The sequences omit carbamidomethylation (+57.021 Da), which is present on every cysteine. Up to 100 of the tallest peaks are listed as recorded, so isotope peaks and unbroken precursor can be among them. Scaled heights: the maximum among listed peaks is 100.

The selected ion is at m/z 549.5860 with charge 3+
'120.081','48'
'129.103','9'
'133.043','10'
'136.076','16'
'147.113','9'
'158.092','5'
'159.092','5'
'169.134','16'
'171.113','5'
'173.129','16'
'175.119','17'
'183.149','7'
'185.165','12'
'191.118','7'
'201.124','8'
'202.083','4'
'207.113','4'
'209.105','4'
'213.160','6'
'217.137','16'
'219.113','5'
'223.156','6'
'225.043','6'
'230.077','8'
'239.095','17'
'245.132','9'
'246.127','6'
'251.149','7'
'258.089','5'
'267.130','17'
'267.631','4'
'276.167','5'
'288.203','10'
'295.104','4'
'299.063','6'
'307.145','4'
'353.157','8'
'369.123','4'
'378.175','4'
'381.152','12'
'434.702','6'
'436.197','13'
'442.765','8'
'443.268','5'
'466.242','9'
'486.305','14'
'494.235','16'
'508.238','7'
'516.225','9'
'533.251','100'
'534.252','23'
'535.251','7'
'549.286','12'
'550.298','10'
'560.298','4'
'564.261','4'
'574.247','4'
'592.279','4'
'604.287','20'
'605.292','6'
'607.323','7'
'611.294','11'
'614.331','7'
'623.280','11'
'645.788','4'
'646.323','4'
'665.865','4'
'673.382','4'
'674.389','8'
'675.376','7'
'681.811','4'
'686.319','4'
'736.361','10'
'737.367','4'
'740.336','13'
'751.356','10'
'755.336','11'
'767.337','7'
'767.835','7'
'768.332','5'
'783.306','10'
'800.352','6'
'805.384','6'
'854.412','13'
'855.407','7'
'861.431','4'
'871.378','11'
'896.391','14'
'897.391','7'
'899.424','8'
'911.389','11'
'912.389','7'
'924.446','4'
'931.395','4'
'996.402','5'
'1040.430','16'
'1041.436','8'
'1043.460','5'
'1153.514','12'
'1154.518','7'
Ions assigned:
mz,ion
120.081,imm. F
133.043,imm. C(cam)
158.092,y1-NH3
171.113,b2
175.119,y1
191.118,internal FA-CO
209.105,internal AH
219.113,internal FA
223.156,internal HL-CO
251.149,internal HL
258.089,internal PC
267.130,y4++
267.631,y4++ isotope
276.167,y2
381.152,internal GDAH
436.197,y3
466.242,a5
494.235,b5
516.225,y4-NH3
533.251,y4
534.252,y4 isotope
535.251,y4 2nd isotope
604.287,y5
605.292,y5 isotope
607.323,b6
645.788,y10++
736.361,b7
737.367,b7 isotope
751.356,y6
767.337,y13++
767.835,y13++ isotope
768.332,y13++ 2nd isotope
896.391,b8
897.391,b8 isotope
911.389,y7
912.389,y7 isotope
1040.430,y8
1041.436,y8 isotope
1043.460,b9
1153.514,y9
1154.518,y9 isotope
Putative peptide: IGDAHLECFAPCTR
ID confidence: firm
Runners-up: n/a
Elemental formula: C69H107N21O22S2; Calculated monoisotopic mass: 1645.7341 Da; Precursor mass error: +1.3 ppm; Backbone bonds with an ion: 12 of 13

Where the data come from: Digestion enzyme: trypsin. These are HCD spectra.